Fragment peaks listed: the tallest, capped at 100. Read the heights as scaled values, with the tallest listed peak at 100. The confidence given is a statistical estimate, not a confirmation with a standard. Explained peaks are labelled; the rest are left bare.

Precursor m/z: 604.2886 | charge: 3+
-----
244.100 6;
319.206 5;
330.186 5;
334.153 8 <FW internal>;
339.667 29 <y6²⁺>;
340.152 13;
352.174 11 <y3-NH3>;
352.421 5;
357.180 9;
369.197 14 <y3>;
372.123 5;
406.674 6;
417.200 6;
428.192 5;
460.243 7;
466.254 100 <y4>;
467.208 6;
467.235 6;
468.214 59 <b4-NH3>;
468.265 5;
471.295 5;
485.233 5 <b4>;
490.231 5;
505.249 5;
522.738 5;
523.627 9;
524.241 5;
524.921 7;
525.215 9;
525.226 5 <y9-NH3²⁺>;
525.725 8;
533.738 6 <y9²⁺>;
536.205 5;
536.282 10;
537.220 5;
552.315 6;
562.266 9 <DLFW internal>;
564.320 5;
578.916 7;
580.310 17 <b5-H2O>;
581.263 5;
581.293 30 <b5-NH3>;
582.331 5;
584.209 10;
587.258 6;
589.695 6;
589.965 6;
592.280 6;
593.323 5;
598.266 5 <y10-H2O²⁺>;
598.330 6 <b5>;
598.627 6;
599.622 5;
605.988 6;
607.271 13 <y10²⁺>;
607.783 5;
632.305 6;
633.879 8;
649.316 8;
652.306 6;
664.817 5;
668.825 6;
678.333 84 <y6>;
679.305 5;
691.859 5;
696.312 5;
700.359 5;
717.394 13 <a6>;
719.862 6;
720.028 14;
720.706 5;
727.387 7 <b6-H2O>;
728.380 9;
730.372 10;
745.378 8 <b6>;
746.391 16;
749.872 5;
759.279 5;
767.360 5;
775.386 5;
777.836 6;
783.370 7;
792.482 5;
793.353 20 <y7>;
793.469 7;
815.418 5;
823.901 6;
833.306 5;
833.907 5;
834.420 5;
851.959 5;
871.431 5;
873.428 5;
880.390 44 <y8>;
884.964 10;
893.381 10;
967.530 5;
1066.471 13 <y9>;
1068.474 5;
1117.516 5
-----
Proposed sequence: QIQDLFWSDPDPHGR (almost certain, 99%)
Share of listed intensity explained: 51%
Backbone bonds with an ion: 8 of 14
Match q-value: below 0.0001
Observed mass: 1809.844 Da

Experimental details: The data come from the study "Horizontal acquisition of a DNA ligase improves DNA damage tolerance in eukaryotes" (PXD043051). The sample material stems from Adineta vaga. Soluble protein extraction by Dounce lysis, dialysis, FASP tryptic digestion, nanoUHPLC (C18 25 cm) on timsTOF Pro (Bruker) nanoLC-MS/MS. Experimental condition: material: whole animal soluble protein extract. Peptides were generated by digestion with trypsin. Which instrument? timsTOF Pro.